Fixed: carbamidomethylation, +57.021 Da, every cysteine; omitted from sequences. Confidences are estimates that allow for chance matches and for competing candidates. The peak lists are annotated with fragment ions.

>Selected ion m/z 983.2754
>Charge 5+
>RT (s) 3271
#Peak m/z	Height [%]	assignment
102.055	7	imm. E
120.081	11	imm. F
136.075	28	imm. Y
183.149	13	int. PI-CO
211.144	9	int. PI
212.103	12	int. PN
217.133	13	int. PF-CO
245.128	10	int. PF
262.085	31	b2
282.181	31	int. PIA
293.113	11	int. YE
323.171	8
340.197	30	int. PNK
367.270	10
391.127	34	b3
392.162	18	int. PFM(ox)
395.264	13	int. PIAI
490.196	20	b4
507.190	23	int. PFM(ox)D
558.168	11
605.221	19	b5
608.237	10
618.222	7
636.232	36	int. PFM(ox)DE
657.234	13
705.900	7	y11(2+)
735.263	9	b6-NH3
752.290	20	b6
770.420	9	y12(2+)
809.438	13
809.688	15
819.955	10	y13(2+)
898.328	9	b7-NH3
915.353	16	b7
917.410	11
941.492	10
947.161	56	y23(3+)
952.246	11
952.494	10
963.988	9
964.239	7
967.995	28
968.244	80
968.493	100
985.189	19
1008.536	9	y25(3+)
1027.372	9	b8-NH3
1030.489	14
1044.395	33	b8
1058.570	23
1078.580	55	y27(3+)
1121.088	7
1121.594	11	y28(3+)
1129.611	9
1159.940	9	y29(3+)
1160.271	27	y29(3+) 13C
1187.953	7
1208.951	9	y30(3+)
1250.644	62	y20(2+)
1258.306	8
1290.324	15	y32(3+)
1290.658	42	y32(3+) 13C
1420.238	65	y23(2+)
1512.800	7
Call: M(ox)NEVDFYEPFM(ox)DEPIAIPNKPYTEEELVEFVKEHQRPTLR (confidence 90%)
Modifications: oxidation on M1 and oxidation on M11 | Chemical formula: C221H331N53O70S2 | Calculated monoisotopic mass: 4911.3412 Da | Mass error: -0.1 ppm | Bond coverage: 17 of 39 | Residues whose order the peaks leave open: M1-N2, P9-F10, P14-I15, A16-I17, P18-K20, P21-L27, F30-R40

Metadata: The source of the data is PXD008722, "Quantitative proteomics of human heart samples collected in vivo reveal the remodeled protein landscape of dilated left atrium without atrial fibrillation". In terms of species, the sample is from Homo sapiens. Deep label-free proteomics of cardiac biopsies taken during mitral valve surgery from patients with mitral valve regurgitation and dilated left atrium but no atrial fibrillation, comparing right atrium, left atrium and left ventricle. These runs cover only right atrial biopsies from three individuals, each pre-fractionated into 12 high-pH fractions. Sample conditions: material: right atrium biopsy; clinical group: mitral valve regurgitation; fraction: 9. enzyme=trypsin. Recorded with HCD fragmentation (instrument: Q Exactive).